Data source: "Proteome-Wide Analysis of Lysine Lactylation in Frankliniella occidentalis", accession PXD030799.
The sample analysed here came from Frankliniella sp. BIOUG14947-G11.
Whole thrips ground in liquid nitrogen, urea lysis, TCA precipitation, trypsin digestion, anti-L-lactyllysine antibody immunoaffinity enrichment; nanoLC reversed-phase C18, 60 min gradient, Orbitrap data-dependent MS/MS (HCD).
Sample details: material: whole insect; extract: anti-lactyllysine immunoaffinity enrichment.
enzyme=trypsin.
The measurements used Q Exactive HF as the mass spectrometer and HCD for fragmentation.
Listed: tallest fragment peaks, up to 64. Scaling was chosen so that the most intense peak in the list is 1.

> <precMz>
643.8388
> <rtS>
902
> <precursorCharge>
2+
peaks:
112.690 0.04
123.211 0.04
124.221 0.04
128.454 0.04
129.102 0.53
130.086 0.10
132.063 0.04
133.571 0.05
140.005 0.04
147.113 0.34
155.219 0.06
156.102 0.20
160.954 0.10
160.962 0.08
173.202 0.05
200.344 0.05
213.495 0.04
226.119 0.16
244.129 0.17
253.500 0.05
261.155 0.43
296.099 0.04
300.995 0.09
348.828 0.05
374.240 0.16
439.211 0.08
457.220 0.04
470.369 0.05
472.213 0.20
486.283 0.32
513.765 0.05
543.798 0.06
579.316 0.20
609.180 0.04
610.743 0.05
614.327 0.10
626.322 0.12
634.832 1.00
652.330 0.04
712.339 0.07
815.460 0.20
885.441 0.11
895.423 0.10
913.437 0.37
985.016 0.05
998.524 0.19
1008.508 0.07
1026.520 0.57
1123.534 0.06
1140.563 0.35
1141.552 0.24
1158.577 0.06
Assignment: EADRPGSK(lac)LNK (fairly confident, 90%)
Mods: lactylation on K8; Molecular formula: C53H91N17O20; Bonds covered: 7 of 10; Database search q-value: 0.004
Peak annotations: y1 = 147.113, y2 = 261.155, y3 = 374.240, y7 = 815.460, y8++ = 486.283, y9++ = 543.798, y10++ = 579.316, b4 = 472.213, b8 = 913.437, b8++ = 457.220, b9 = 1026.520, b9++ = 513.765, b10 = 1140.563, y1-H2O = 129.102, y1-NH3 = 130.086, y2-NH3 = 244.129, b8-H2O = 895.423, b9-H2O = 1008.508, b10-NH3 = 1123.534, a8 = 885.441, a9 = 998.524, parent-H2O++ = 634.832